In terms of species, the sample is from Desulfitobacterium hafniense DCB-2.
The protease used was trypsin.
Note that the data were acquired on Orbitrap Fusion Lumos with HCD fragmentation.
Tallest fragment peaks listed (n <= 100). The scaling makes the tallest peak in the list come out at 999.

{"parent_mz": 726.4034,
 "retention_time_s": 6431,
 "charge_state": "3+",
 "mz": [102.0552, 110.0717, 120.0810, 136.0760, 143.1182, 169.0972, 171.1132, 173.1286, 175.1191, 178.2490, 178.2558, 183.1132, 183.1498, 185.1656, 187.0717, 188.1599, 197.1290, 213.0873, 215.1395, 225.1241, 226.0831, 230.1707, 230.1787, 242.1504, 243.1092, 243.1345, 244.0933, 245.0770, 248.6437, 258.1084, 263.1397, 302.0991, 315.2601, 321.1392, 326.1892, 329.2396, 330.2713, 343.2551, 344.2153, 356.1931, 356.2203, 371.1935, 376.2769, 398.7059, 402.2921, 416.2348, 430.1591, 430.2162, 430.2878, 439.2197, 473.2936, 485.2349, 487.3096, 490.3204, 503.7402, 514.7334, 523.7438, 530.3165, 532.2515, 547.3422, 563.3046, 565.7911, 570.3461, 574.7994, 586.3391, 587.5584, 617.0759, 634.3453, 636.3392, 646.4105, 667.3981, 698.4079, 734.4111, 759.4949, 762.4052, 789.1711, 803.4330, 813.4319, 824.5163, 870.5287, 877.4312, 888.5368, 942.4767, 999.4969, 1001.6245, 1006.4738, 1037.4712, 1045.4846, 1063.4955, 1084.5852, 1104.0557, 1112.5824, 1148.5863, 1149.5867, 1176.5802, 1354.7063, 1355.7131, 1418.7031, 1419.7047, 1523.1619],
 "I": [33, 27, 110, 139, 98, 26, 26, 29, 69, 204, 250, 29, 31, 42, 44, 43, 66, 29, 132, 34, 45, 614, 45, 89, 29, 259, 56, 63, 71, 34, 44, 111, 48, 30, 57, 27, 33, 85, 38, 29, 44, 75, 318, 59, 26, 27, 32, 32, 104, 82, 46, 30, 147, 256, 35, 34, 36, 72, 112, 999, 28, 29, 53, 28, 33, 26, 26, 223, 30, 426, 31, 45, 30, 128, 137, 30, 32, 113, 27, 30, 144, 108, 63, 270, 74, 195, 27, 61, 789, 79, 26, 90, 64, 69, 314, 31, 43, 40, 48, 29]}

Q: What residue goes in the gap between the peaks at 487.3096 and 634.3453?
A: The spacing comes out at 147.0357. That corresponds to methionine (M) with oxidation, residue mass 147.0354.

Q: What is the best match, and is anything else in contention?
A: {"[+229.1629]-LSGM[+15.9949]QDEGILELVGNK[+229.1629]": 0.99}

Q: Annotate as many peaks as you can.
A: 376.2769 -> y1 | 490.3204 -> y2 | 547.3422 -> y3 | 646.4105 -> y4 | 759.4949 -> y5 | 888.5368 -> y6 | 1001.6245 -> y7 | 343.2551 -> b1 | 430.2878 -> b2 | 487.3096 -> b3 | 634.3453 -> b4 | 762.4052 -> b5 | 877.4312 -> b6 | 1006.4738 -> b7 | 1063.4955 -> b8 | 1176.5802 -> b9 | 1418.7031 -> b11 | 473.2936 -> y2-NH3 | 530.3165 -> y3-NH3 | 870.5287 -> y6-H2O | 570.3461 -> b4-CH4SO | 698.4079 -> b5-CH4SO | 813.4319 -> b6-CH4SO | 942.4767 -> b7-CH4SO | 999.4969 -> b8-CH4SO | 1045.4846 -> b8-H2O | 1112.5824 -> b9-CH4SO | 1354.7063 -> b11-CH4SO | 315.2601 -> a1 | 402.2921 -> a2 | 734.4111 -> a5 | 1148.5863 -> a9 | 143.1182 -> int GI-CO | 171.1132 -> int GI | 187.0717 -> int EG | 215.1395 -> int LE-CO | 225.1241 -> int LE-H2O | 243.1345 -> int LE | 244.0933 -> int QD | 245.0770 -> int DE | 302.0991 -> int DEG | 356.2203 -> int ILE | 430.1591 -> int QDEG | 102.0552 -> immonium E | 230.1707 -> intact tag | 1149.5867 -> a9 M+1 | 1355.7131 -> b11-CH4SO M+1 | 1419.7047 -> b11 M+1